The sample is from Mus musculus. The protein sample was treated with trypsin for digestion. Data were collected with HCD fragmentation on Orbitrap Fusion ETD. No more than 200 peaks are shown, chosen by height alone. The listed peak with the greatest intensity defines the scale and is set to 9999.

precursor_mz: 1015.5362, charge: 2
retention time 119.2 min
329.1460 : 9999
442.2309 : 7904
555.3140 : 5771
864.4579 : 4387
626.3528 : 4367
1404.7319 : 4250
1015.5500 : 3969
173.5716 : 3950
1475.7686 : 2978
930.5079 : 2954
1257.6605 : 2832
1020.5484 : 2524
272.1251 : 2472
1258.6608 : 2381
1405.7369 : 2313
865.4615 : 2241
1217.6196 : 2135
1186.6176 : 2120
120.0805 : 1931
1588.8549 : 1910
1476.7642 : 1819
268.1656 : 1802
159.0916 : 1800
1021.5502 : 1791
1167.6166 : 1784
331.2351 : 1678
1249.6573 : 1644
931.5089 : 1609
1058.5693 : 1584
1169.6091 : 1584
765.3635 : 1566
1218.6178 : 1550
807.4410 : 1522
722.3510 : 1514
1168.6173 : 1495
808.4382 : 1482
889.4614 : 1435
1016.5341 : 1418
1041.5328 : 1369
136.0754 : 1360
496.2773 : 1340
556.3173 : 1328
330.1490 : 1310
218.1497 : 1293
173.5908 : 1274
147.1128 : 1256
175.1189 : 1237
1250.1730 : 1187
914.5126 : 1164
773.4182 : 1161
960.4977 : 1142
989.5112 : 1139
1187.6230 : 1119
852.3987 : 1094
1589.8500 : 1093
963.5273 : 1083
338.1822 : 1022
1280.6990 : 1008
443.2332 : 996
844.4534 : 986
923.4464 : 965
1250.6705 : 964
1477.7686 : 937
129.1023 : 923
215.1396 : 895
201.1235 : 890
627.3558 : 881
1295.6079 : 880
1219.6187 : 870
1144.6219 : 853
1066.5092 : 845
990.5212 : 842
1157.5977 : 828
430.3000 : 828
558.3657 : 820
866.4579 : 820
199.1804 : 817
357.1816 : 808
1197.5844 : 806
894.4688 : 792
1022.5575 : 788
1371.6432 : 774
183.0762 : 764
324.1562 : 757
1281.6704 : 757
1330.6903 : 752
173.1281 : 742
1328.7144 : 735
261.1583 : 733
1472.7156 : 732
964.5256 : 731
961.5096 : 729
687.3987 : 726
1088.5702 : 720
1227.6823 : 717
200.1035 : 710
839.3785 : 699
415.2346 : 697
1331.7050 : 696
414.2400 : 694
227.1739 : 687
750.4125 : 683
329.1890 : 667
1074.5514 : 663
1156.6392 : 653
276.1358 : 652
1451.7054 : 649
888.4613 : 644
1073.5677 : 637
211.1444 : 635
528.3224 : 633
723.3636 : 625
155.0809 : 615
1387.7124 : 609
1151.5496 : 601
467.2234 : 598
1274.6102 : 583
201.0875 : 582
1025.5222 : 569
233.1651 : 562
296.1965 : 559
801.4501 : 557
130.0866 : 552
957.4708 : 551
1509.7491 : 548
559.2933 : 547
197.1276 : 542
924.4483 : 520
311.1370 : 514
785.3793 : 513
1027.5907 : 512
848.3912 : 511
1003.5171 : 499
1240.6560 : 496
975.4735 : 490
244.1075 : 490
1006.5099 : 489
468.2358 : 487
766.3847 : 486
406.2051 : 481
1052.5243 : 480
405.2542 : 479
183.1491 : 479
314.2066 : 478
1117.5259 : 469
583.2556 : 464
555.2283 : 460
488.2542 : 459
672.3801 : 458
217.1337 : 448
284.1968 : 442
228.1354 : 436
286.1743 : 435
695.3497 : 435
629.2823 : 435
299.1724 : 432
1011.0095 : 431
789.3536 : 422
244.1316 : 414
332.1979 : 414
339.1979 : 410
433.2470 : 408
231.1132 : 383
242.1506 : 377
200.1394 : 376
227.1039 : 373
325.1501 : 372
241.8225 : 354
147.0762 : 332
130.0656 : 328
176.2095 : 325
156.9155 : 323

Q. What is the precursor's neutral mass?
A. M = (m/z − 1.00728) × 2 = 2029.058 Da.

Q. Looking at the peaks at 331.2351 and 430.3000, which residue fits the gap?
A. The gap amounts to 99.0649; the matching residue is valine (V) at residue mass 99.0684.

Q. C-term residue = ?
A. K, lysine.

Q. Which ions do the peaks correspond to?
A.
120.0805: imm F
129.1023: y1-18
130.0866: y1-17
147.1128: y1
159.0916: imm W
183.0762: b2-18
199.1804: IL-28 internal
200.1035: AQ internal
200.1394: y2-18
201.0875: b2
201.1235: y2-17
218.1497: y2
227.1739: IL internal
228.1354: QV internal
242.1506: AGI internal
244.1075: GW internal
244.1316: a3
272.1251: b3
284.1968: GIL internal
311.1370: b4-18
314.2066: y3-17
329.1460: b4
330.1490: b4 isotope
331.2351: y3
332.1979: LAF internal
430.3000: y4
442.2309: b5
443.2332: b5 isotope
555.3140: b6
556.3173: b6 isotope
558.3657: y5
626.3528: b7
627.3558: b7 isotope
687.3987: y6
773.4182: b8
844.4534: b9
930.5079: y8
931.5089: y8 isotope
1041.5328: y9-17
1058.5693: y9
1157.5977: b12
1169.6091: y10-17
1186.6176: y10
1187.6230: y10 isotope
1257.6605: y11
1258.6608: y11 isotope
1387.7124: y12-17
1404.7319: y12
1405.7369: y12 isotope
1472.7156: b14
1475.7686: y13
1476.7642: y13 isotope
1477.7686: y13 2nd isotope
1588.8549: y14
1589.8500: y14 isotope

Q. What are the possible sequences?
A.
- (ac)-SAAGILAFAQQGWEQVLAK, very strong, 99%
Probable second peptide in the scan: ATLFLPPEPGPFPGIIDLFGVGGGLLEYR, charge 3, m/z 1014.89; its peaks: y1 175.1189, b3 286.1743, y2 338.1822, b4 433.2470, y3 467.2234, y6 750.4125, y7 807.4410, y8 864.4579, y9 963.5273, y10 1020.5484, y11 1167.6166, y12 1280.6990